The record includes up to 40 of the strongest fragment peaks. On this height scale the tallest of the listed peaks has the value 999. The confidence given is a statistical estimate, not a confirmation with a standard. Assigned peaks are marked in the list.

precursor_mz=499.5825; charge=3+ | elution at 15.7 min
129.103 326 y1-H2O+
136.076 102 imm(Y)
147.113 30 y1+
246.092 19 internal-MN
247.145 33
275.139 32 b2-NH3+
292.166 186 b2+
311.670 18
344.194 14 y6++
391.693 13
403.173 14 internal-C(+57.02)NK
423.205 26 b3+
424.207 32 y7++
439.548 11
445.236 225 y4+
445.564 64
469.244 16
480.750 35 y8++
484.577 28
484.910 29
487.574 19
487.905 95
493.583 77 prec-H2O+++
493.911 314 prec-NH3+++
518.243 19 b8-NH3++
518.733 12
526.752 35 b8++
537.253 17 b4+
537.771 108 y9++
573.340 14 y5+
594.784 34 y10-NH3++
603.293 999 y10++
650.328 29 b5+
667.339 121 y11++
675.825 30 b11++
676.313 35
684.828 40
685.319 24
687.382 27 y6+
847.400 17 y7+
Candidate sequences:
- YKMNIC(+57.02)NKPSNK, very high, 99%
Mods: carbamidomethylation on C6 | Theoretical neutral mass: 1495.7276 Da | Backbone bonds with an ion: 9 of 11 | Observed mass: 1495.726 Da | Order taken from the database: P9-N11

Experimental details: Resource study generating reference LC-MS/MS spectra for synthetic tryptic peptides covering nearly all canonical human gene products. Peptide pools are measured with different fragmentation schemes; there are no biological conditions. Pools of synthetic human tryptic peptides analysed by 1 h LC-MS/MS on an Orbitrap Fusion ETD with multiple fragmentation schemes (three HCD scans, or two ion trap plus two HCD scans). For these spectra the fragmentation method was HCD. Origin: chemical peptide synthesis.